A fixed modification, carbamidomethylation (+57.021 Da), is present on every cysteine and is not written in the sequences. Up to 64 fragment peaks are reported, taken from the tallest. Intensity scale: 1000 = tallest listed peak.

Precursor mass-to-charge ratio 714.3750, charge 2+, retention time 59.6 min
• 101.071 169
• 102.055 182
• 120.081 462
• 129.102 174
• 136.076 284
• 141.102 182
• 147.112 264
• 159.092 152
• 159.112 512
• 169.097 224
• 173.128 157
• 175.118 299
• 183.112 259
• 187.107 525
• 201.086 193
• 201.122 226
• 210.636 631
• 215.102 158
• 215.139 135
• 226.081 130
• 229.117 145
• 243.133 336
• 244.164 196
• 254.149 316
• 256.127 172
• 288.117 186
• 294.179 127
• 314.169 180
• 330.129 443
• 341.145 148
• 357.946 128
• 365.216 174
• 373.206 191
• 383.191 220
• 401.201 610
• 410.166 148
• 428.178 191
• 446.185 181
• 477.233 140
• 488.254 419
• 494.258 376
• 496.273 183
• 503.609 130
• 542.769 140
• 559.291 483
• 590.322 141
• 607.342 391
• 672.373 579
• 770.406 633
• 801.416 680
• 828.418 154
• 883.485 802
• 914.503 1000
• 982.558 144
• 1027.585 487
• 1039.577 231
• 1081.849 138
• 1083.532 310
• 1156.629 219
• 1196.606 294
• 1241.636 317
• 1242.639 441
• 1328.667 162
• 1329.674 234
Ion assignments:
m/z 147.112: y1
m/z 294.179: y2
m/z 365.216: y3
m/z 494.258: y4
m/z 607.342: y5
m/z 770.406: y6
m/z 883.485: y7
m/z 982.558: y8
m/z 1039.577: y9
m/z 1241.636: y11
m/z 1328.667: y12
m/z 187.107: b2
m/z 446.185: b5
m/z 129.102: y1-H2O
m/z 477.233: y4-NH3
m/z 169.097: b2-H2O
m/z 256.127: b3-H2O
m/z 428.178: b5-H2O
m/z 159.112: a2
m/z 314.169: internal-IEA
m/z 102.055: imm. E
m/z 120.081: imm. F
m/z 136.076: imm. Y
m/z 1242.639: y11 M+1
m/z 1329.674: y12 M+1
First choice: VSSDGVLYIEAFK (prob. 99%)
PTMs: none | Elemental formula: C66H102N14O21 | Monoisotopic mass: 1426.7344 Da | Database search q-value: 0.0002 | Measured neutral mass: 1426.735 Da | Stretches of unproven order: S3-D4

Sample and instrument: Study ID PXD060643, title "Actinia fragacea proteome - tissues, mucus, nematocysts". Derived from Actinia fragacea. Sample conditions: extract: SDT buffer protein extract, trypsin digest. Digestion enzyme: trypsin. The instrument in this experiment was Q Exactive HF.